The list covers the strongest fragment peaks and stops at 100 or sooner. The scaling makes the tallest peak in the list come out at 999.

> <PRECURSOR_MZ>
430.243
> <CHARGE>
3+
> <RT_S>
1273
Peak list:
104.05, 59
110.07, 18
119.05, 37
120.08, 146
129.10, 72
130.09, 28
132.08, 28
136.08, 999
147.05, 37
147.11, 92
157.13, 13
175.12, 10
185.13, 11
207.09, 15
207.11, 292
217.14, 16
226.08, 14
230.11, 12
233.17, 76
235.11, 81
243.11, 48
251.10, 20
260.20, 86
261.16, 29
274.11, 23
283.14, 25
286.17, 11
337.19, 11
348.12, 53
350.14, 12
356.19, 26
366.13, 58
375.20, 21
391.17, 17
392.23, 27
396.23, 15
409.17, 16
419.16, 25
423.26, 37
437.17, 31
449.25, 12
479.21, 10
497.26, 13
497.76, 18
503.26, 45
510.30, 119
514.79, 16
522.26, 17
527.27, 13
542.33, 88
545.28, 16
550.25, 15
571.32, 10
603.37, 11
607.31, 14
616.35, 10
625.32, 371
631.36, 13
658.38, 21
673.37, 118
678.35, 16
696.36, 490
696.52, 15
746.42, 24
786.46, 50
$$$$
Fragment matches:
104.05  imm. M
120.08  imm. F
129.10  y1-H2O
130.09  y1-NH3
147.11  y1
233.17  a2
261.16  b2
337.19  y6^2+
375.20  b3
503.26  b4
514.79  y9^2+
542.33  y5
571.32  y10^2+
616.35  b5
673.37  y6
786.46  y7
Candidates:
#1 FINQIMLD[Dehydrated]GKK, 85%
Bonds covered: 7 of 10 | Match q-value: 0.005 | Neutral mass: 1287.707 Da | Order not fixed by the main ion series: L7-K10

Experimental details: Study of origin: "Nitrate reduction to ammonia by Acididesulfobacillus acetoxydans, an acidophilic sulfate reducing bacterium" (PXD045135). The sample derives from Acididesulfobacillus acetoxydans. Digestion protease: trypsin. These are HCD spectra acquired on Orbitrap Exploris 480.